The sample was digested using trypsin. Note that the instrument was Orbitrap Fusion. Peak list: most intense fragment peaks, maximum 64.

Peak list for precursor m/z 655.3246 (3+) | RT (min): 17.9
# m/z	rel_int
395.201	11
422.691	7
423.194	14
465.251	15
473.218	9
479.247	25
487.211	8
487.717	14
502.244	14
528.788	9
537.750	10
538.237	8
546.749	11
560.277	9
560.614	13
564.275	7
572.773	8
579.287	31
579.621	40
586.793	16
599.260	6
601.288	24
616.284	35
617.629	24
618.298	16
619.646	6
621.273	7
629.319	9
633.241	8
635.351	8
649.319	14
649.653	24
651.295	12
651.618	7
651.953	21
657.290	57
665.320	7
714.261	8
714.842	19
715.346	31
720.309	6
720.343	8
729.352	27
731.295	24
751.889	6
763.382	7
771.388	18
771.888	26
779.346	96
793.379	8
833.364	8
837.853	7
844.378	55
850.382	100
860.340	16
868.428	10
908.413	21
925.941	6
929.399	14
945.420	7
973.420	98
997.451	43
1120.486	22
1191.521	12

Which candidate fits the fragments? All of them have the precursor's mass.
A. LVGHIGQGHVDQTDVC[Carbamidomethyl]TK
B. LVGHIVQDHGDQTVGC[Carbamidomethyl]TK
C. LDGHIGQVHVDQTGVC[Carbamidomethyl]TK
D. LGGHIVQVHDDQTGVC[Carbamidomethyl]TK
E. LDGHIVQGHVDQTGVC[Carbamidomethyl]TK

Choice E (LDGHIVQGHVDQTGVC[Carbamidomethyl]TK). Matched b and y ions per candidate: 2 for A, 6 for B, 13 for C, 7 for D and 15 for E.

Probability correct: 99%
Matched peaks: y5 (564.275), y6 (665.320), y7 (793.379), y8 (908.413), y10^2+ (572.773), y11^2+ (601.288), y13^2+ (714.842), y14^2+ (771.388), y15^3+ (560.277), y16^2+ (868.428), y16^3+ (579.287), y17^2+ (925.941), y17^3+ (617.629), b4 (423.194), b6 (635.351), b9^2+ (479.247), b10^2+ (528.788), b14^2+ (729.352), b14-H2O^2+ (720.343), b16-NH3^2+ (850.382), a4 (395.201), precursor-H2O^3+ (649.319), precursor-NH3^3+ (649.653), y15^3+ 13C (560.614), y16^3+ 13C (579.621), y13^2+ 13C (715.346), y14^2+ 13C (771.888)